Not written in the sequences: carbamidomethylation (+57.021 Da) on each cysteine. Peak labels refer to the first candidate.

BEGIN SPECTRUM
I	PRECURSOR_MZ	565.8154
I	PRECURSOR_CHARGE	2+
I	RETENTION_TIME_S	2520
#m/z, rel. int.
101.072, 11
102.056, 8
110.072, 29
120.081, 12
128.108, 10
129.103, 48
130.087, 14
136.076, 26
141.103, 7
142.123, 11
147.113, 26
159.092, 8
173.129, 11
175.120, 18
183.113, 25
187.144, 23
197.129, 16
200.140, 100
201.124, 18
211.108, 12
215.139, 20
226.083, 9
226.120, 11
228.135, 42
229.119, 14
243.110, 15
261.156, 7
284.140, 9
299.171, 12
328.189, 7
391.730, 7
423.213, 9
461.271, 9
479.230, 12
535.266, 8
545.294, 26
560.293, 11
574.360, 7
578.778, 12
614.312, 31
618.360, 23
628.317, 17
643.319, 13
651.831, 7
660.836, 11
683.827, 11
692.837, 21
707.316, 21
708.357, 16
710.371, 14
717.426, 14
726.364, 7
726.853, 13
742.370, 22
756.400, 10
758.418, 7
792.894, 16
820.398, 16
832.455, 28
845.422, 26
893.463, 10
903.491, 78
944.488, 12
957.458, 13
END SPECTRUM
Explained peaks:
175.120 y1
618.360 y6
717.426 y7
832.455 y8
903.491 y9
228.135 b2
299.171 b3
614.312 b6
211.108 b2-NH3
200.140 a2
Rank 1: NIADVTTAVAR
Estimated confidence: 0.99
PTMs: none | Chemical formula: C47H83N15O17 | Theoretical neutral mass: 1129.6091 Da | Explained intensity: 31% | Backbone bonds with an ion: 6 of 10 | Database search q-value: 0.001 | Protein match: histidine kinase (KB449_13780, A0ABT6TGS6) | Location: 668-678 | Observed mass: 1129.616 Da | Residues whose order the peaks leave open: N1-I2, T7-A10

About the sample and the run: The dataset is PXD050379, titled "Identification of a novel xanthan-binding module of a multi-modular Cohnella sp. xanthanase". Sample origin: Cohnella sp. Sample conditions: strain: 56 VKM B-36720; genome: JAZDQE000000000; material: culture supernatant (secretome); extract: in-gel tryptic digest. The proteins underwent trypsin digestion. Instrument and fragmentation method: Q Exactive HF, HCD.